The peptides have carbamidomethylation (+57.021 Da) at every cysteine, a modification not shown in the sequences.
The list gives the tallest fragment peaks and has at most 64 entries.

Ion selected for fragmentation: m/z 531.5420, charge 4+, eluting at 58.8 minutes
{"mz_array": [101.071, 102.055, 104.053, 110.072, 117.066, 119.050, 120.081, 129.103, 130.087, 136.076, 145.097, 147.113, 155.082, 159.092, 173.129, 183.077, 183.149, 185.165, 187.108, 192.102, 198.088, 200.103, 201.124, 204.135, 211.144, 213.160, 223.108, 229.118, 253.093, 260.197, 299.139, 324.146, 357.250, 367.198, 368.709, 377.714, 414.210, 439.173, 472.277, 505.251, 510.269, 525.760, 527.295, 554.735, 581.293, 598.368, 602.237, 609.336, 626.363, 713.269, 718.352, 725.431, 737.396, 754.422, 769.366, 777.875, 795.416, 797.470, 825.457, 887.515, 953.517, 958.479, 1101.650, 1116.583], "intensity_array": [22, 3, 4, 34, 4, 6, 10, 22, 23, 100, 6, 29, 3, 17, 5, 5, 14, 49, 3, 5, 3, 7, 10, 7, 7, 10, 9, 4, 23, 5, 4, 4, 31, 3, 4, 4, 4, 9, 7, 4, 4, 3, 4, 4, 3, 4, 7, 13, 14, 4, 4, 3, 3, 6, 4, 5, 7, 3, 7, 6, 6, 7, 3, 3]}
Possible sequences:
* LVQERLVQAQYWHDPIK [0.99]
Mods: none | Elemental formula: C98H151N27O26 | Monoisotopic mass: 2122.1324 Da | Mass error: +3.1 ppm | Explained intensity: 73% | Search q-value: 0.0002 | Protein: Palmitoyl-protein thioesterase 1 (Ppt1, O88531) | Neutral mass: 2122.139 Da | Order taken from the database: L1-V2, Q3-R5, L6-Q10
Interpreted peaks:
y1: 147.11
y2: 260.20
y3: 357.25
y4: 472.28
y5: 609.34
y6: 795.42
y7: 958.48
b2: 213.16
b5: 626.36
y1-H2O: 129.10
y1-NH3: 130.09
a2: 185.17
a5: 598.37
int. PI-CO: 183.15
int. QA: 200.10
int. PI: 211.14
int. HD: 253.09
int. WH: 324.15
int. QER: 414.21
int. WHD: 439.17
int. QERL: 527.30
int. YWHD: 602.24
imm. Q: 101.07
imm. E: 102.06
imm. H: 110.07
imm. Y: 136.08
imm. W: 159.09

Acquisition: Sample origin: Mus musculus. Sample conditions: fraction: SAX fraction pH 3. Digestion: trypsin. Fragmentation | HCD.